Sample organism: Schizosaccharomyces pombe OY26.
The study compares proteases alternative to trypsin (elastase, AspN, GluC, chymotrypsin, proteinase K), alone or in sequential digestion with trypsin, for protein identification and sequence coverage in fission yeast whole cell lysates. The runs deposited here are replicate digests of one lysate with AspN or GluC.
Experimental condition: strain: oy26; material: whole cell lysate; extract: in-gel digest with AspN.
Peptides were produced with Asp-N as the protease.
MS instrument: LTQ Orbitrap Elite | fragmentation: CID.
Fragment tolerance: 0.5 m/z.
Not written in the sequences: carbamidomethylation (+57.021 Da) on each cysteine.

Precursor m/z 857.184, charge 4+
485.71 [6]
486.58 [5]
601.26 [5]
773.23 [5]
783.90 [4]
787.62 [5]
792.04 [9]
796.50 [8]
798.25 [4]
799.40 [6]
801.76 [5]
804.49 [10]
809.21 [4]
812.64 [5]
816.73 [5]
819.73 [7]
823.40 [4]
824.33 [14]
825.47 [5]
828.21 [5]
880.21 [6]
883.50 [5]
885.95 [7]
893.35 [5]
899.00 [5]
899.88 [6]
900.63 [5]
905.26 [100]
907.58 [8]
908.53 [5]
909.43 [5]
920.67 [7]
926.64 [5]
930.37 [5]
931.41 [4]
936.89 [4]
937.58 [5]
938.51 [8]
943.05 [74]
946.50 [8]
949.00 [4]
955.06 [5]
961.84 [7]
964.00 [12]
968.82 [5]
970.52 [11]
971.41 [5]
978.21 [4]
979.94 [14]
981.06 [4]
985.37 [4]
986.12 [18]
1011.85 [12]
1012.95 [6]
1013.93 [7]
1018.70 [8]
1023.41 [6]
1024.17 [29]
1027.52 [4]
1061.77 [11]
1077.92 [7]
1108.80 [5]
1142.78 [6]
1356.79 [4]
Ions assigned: 970.52 = y9, 792.04 = y14 2+, 964.00 = y17 2+, 1356.79 = y24 2+, 905.26 = y24 3+, 601.26 = b5, 971.41 = y9 isotope
Candidate: DELNELGENEEEVLTEQKQLDPTLAAKKEL (confidence 90%)
Intensity explained: 25%
Backbone bonds with an ion: 5 of 29
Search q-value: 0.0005
From protein: Transcription factor iws1 (iws1, O42964)
Protein positions: 130-159